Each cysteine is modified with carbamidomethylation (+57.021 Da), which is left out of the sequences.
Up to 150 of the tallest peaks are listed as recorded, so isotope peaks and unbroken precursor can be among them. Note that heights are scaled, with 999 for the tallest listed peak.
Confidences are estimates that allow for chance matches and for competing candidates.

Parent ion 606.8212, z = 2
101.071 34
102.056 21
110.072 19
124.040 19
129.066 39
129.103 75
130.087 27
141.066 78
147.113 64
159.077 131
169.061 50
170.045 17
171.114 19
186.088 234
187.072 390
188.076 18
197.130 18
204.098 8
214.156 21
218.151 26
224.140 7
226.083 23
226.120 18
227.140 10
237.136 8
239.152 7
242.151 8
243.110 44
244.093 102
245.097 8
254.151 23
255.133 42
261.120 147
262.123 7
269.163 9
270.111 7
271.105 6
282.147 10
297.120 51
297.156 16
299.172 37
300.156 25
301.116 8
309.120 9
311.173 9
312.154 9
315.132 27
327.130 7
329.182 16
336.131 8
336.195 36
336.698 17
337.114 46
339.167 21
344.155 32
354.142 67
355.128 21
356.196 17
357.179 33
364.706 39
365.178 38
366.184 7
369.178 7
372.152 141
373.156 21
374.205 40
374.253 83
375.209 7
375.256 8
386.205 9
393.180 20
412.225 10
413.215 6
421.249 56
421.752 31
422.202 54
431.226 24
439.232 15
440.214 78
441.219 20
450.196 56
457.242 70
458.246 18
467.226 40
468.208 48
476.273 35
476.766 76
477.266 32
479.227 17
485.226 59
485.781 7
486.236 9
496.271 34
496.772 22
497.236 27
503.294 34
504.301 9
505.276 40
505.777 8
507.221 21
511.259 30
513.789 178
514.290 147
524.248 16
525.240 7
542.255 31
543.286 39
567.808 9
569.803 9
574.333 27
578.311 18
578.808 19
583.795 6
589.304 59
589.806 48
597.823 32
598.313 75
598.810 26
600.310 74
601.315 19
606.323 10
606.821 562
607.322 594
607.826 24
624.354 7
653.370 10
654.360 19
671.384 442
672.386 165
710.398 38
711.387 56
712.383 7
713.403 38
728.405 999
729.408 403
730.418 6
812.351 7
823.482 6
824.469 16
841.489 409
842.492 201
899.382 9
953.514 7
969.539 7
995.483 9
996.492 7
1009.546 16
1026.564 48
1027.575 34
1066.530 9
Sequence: GEGQLGPAERAK (0.99)
Calculated monoisotopic mass: 1211.6258 Da
Mass error: +1.6 ppm
Share of listed intensity explained: 79%
Organism: Homo sapiens
Measured neutral mass: 1211.628 Da
Peak labels: 728.405 -> y7; 607.322 -> precursor^2 M+1; 606.821 -> precursor^2; 671.384 -> y6; 841.489 -> y8; 729.408 -> y7 M+1; 187.072 -> b2; 186.088 -> int GQ; 842.492 -> y8 M+1; 513.789 -> y10^2; 672.386 -> y6 M+1; 514.290 -> y10^2 M+1; 372.152 -> b4; 159.077 -> a2; 244.093 -> b3; 374.253 -> y3; 476.766 -> y9-NH3^2; 598.313 -> precursor-NH3^2; 129.103 -> y1-H2O; 354.142 -> b4-H2O; 147.113 -> y1; 421.249 -> y8^2; 297.120 -> int EGQ-H2O; 169.061 -> b2-H2O; 468.208 -> b5-NH3; 1026.564 -> y10; 505.276 -> y10-NH3^2; 467.226 -> b5-H2O; 364.706 -> y7^2; 710.398 -> y7-H2O; 299.172 -> int GQL; 336.195 -> y6^2; 476.273 -> y9-H2O^2; 503.294 -> y4; 1027.575 -> y10 M+1; 101.071 -> immonium Q; 344.155 -> a4; 477.266 -> y9-NH3^2 M+1; 421.752 -> y8^2 M+1; 542.255 -> b6; 315.132 -> int EGQ; 574.333 -> y5; 130.087 -> y1-NH3; 598.810 -> precursor-NH3^2 M+1; 218.151 -> y2; 607.826 -> precursor^2 M+2; 226.083 -> b3-H2O; 355.128 -> b4-NH3; 102.056 -> immonium E; 373.156 -> b4 M+1; 214.156 -> int QL-CO; 171.114 -> int LG; 654.360 -> y6-NH3; 578.808 -> y11^2 M+1; 578.311 -> y11^2; 188.076 -> b2 M+1; 226.120 -> int GPA; 356.196 -> y7-NH3^2; 336.698 -> y6^2 M+1; 524.248 -> b6-H2O; 824.469 -> y8-NH3; 1009.546 -> y10-NH3; 653.370 -> y6-H2O; 1066.530 -> b11; 995.483 -> b10; 569.803 -> y11-NH3^2; 504.301 -> y4 M+1; 505.777 -> y10-NH3^2 M+1; 375.256 -> y3 M+1; 242.151 -> int QL; 245.097 -> b3 M+1; 996.492 -> b10 M+1; 969.539 -> y9; 823.482 -> y8-H2O; 730.418 -> y7 M+2

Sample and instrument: The sample derives from Homo sapiens. Sample details: material: colorectal tissue, microdissected cells (FFPE); clinical group: adenoma. The protein sample was treated with trypsin for digestion. These are HCD spectra.